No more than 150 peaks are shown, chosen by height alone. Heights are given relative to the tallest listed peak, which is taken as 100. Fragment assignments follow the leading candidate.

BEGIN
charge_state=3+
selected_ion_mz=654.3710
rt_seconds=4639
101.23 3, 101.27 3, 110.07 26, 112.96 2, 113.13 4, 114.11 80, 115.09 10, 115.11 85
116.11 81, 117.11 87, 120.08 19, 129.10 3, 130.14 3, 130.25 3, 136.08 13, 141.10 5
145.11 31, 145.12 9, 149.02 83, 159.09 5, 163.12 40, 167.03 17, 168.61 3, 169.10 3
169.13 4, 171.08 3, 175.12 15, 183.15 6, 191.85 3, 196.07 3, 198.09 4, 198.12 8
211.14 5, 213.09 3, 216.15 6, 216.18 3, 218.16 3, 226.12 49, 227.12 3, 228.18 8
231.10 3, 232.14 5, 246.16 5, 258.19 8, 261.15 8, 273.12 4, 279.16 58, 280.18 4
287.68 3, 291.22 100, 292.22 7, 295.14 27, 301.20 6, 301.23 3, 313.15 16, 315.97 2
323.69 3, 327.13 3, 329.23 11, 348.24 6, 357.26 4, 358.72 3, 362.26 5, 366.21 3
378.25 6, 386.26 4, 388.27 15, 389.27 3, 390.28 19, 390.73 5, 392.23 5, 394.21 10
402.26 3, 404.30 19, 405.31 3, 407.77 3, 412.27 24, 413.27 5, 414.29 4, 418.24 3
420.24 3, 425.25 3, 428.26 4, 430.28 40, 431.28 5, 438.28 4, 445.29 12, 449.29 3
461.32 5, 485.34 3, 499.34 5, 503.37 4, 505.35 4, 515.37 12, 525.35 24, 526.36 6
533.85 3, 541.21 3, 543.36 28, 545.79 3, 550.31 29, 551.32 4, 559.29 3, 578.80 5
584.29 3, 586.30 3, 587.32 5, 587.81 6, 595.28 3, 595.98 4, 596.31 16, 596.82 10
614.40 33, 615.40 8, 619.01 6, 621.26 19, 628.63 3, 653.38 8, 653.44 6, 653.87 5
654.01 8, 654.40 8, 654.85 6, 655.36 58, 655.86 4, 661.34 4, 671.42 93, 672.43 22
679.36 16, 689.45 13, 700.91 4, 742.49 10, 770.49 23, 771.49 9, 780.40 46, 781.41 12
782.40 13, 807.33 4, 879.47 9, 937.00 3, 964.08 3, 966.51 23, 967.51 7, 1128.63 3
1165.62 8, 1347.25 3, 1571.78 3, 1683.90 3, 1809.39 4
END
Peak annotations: 114.11: reporter, 115.11: reporter, 116.11: reporter, 117.11: reporter, 198.12: int PQ-CO, 213.09: int TE-H2O, 216.15: b1, 226.12: int PQ, 227.12: int PQ 13C, 231.10: int TE, 291.22: y1, 292.22: y1 13C, 295.14: int PQS-H2O, 313.15: int PQS, 329.23: b2, 390.28: y2, 412.27: b3-H2O, 413.27: b3-H2O 13C, 430.28: b3, 431.28: b3 13C, 515.37: a4, 525.35: b4-H2O, 526.36: b4-H2O 13C, 543.36: b4, 550.31: y3, 551.32: y3 13C, 596.31: y9++, 614.40: b5, 615.40: b5 13C, 661.34: y4-H2O, 671.42: b6, 672.43: b6 13C, 679.36: y4, 742.49: a7, 770.49: b7, 771.49: b7 13C, 780.40: y5, 781.41: y5 13C, 879.47: y6, 966.51: y7, 967.51: y7 13C
Hits:
1) [iTRAQ4plex]-AITIAGVPQSVTEC[Carbamidomethyl]VK[iTRAQ4plex] (99%)
Modified residues: an iTRAQ 4-plex tag on the N-terminus, carbamidomethylation on C14 and an iTRAQ 4-plex tag on K16
Elemental formula: C80[13C]6H149N21[15N]2O26S
Theoretical neutral mass: 1960.0907 Da
Bond coverage: 14 of 15
Protein: Poly(rC)-binding protein 1 (PCBP1, Q15365)
Residues: 145-160
Measured neutral mass: 1960.091 Da

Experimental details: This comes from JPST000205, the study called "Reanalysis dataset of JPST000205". The material is from Homo sapiens. The sample: strain: HCT116; material: cells; health: colorectal cancer; itraq mix: metastatic clone (116, 117) vs non-metastatic parent clone (114, 115). Proteins were cut into peptides with trypsin. Instrument used: LTQ Orbitrap Velos.